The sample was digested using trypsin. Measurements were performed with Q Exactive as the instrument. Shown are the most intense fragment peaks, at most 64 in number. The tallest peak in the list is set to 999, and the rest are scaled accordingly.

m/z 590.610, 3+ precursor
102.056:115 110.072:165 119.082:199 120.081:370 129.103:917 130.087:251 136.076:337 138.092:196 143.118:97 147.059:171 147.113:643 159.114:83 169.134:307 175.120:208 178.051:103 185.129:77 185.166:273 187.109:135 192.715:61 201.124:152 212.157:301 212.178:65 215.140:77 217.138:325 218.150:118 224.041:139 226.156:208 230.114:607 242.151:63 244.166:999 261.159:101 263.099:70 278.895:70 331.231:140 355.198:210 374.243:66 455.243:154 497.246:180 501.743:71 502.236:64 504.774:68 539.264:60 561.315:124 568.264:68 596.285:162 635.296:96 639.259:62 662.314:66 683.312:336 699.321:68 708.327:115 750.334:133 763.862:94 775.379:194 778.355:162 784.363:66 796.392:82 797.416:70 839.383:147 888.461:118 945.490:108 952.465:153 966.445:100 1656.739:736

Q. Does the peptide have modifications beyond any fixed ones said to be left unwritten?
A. Negative.

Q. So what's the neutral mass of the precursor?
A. 1768.808 Da, calculated as (m/z − 1.00728) × 3.

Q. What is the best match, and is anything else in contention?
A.
#1 IMDRFDKNDFDEPK (prob. 99%)

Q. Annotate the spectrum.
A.
- 147.113: y1
- 244.166: y2
- 187.109: y3^2
- 635.296: y5
- 750.334: y6
- 1656.739: y13
- 778.355: b6
- 568.264: b9^2
- 699.321: b11^2
- 129.103: y1-H2O
- 130.087: y1-NH3
- 226.156: y2-H2O
- 355.198: y3-H2O
- 501.743: b8-H2O^2
- 502.236: b8-NH3^2
- 217.138: a2
- 102.056: E immonium
- 120.081: F immonium

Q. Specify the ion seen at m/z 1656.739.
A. The peak at m/z 1656.739 is assigned to y13, which represents the last 13 residues (MDRFDKNDFDEPK), charge 1+.

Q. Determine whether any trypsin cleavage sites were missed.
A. The chain stayed uncut after R4 and K7, which makes 2.